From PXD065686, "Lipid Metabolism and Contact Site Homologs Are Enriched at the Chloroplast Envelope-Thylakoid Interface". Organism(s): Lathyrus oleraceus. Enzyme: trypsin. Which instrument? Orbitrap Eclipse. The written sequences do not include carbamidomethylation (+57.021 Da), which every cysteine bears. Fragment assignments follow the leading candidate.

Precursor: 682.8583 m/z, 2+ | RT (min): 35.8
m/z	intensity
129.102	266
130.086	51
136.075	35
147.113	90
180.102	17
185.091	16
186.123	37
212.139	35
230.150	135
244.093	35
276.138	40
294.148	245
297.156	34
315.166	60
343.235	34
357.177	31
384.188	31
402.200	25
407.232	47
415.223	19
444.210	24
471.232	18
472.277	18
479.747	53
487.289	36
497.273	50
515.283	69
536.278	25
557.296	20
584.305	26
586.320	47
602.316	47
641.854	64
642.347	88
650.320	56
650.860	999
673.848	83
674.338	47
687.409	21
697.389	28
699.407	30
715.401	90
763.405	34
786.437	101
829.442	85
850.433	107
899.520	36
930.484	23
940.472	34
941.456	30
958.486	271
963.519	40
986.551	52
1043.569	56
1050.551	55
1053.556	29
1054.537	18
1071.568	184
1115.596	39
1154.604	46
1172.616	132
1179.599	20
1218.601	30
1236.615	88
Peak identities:
129.102	y1-H2O
130.086	y1-NH3
147.113	y1
186.123	b2
230.150	y2-CH4SO
244.093	internal NE
276.138	y2-H2O
294.148	y2
297.156	b3-H2O
315.166	b3
343.235	y3-CH4SO
357.177	internal INE
384.188	b4-H2O
402.200	b4
407.232	y3
415.223	b8^2
444.210	internal SINE
471.232	b9-NH3^2
472.277	y4-CH4SO
479.747	b9^2
487.289	a5
497.273	b5-H2O
515.283	b5
536.278	y4
584.305	b6-H2O
586.320	y5-CH4SO
602.316	b6
650.320	y5
650.860	precursor-CH4SO^2
673.848	precursor-H2O^2
674.338	precursor-NH3^2
687.409	a7
697.389	b7-H2O
699.407	y6-CH4SO
715.401	b7
763.405	y6
786.437	y7-CH4SO
829.442	b8
850.433	y7
899.520	y8-CH4SO
930.484	a9
940.472	b9-H2O
941.456	b9-NH3
958.486	b9
963.519	y8
986.551	y9-CH4SO
1043.569	a10
1050.551	y9
1053.556	b10-H2O
1054.537	b10-NH3
1071.568	b10
1115.596	y10-CH4SO
1154.604	b11-CH4SO
1172.616	y11-CH4SO
1179.599	y10
1218.601	b11
1236.615	y11
Top hit: KGESLSINEIM[Oxidation]K
Chance of being right: 99%
Precursor mass error: +0.2 ppm
Bonds covered: 11 of 11
Measured neutral mass: 1363.702 Da
Order taken from the database: none